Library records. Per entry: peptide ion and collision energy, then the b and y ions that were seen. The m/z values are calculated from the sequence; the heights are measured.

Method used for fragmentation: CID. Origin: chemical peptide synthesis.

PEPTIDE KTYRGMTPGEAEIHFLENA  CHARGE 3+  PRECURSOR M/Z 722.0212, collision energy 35
BEGIN PEAKS
* 980.983 -> 999 <b17^2+>
* 916.462 -> 631 <b16^2+>
* 1018.481 -> 395 <y18^2+>
* 663.820 -> 263 <y12^2+>
* 1038.004 -> 263 <b18^2+>
* 596.793 -> 210 <b11^2+>
* 714.344 -> 210 <y13^2+>
* 786.385 -> 210 <b14^2+>
* 561.274 -> 158 <b10^2+>
* 972.479 -> 158 <y8>
* 661.314 -> 131 <b12^2+>
* 859.920 -> 131 <b15^2+>
* 838.424 -> 105 <b7>
* 365.680 -> 79 <y6^2+>
* 593.293 -> 79 <y5>
* 843.436 -> 79 <y7>
* 967.957 -> 79 <y17^2+>
* 333.140 -> 53 <y3>
* 419.716 -> 53 <b7^2+>
* 446.225 -> 53 <y4>
* 615.293 -> 53 <y11^2+>
* 730.352 -> 53 <y6>
* 886.425 -> 53 <y16^2+>
* 1043.516 -> 53 <y9>
* 496.753 -> 26 <b9^2+>
* 522.261 -> 26 <y9^2+>
* 606.336 -> 26 <b5>
* 737.376 -> 26 <b6>
END PEAKS

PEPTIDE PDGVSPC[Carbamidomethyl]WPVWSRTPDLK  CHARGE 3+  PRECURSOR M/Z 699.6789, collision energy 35
BEGIN PEAKS
* 864.930 -> 999 <y14^2+>
* 919.420 -> 919 <b16^2+>
* 821.414 -> 659 <y13^2+>
* 942.975 -> 490 <y16^2+>
* 1000.488 -> 230 <y17^2+>
* 260.197 -> 130 <y2>
* 369.177 -> 60 <b4>
* 456.209 -> 60 <b5>
* 914.464 -> 60 <y15^2+>
* 813.380 -> 50 <b14^2+>
* 270.108 -> 40 <b3>
* 599.833 -> 40 <y10^2+>
* 772.888 -> 40 <y12^2+>
* 899.372 -> 40 <b8>
* 1198.658 -> 40 <y10>
* 1002.537 -> 30 <y8>
* 213.087 -> 20 <b2>
* 375.224 -> 20 <y3>
* 472.277 -> 20 <y4>
* 692.872 -> 20 <y11^2+>
* 713.292 -> 20 <b7>
* 762.856 -> 20 <b13^2+>
* 816.457 -> 20 <y7>
* 975.962 -> 20 <b17^2+>
* 1095.493 -> 20 <b10>
* 1384.737 -> 20 <y11>
* 501.772 -> 10 <y8^2+>
* 729.425 -> 10 <y6>
* 861.906 -> 10 <b15^2+>
END PEAKS

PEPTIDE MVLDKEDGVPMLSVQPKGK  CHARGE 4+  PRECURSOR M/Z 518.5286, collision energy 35
BEGIN PEAKS
* 614.333 -> 999 <y17^3+>
* 362.211 -> 380 <y10^3+>
* 542.771 -> 250 <b10^2+>
* 647.356 -> 180 <y18^3+>
* 494.244 -> 100 <b9^2+>
* 987.482 -> 60 <b9>
* 231.116 -> 50 <b2>
* 429.282 -> 40 <y4>
* 576.638 -> 30 <y16^3+>
* 608.291 -> 30 <b11^2+>
* 888.413 -> 30 <b8>
* 428.766 -> 20 <y8^2+>
* 495.597 -> 20 <y14^3+>
* 538.296 -> 20 <y15^3+>
* 620.858 -> 10 <y12^2+>
* 656.409 -> 10 <y6>
* 743.441 -> 10 <y7>
* 856.525 -> 10 <y8>
END PEAKS